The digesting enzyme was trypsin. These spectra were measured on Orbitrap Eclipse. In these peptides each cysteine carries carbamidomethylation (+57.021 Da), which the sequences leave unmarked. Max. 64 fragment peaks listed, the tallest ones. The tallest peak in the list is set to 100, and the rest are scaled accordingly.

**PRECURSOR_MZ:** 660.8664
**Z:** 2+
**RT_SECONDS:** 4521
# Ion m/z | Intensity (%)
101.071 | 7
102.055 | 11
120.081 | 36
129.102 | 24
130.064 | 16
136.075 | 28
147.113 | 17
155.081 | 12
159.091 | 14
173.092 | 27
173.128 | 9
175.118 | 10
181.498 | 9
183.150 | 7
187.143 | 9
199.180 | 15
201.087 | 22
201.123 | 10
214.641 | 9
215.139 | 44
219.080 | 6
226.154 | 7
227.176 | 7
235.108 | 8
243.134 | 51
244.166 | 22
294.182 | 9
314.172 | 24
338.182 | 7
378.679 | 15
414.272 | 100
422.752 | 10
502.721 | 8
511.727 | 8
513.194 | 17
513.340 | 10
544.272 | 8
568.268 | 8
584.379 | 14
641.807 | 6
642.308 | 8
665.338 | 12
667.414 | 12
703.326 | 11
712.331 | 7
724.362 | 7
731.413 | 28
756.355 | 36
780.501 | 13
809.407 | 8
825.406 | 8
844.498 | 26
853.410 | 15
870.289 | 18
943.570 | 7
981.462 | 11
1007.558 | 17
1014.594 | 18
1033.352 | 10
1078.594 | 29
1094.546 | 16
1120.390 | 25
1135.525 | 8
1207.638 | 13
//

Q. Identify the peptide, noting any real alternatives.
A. IEAYLM(ox)AVPGLK (99%)

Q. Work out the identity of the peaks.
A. 102.06: immonium E; 129.10: y1-H2O; 136.08: immonium Y; 147.11: y1; 215.14: a2; 243.13: b2; 314.17: b3; 414.27: y4; 422.75: y8++; 513.34: y5; 584.38: y6; 667.41: y7-CH4SO; 731.41: y7; 780.50: y8-CH4SO; 844.50: y8; 1007.56: y9; 1014.59: y10-CH4SO; 1078.59: y10; 1207.64: y11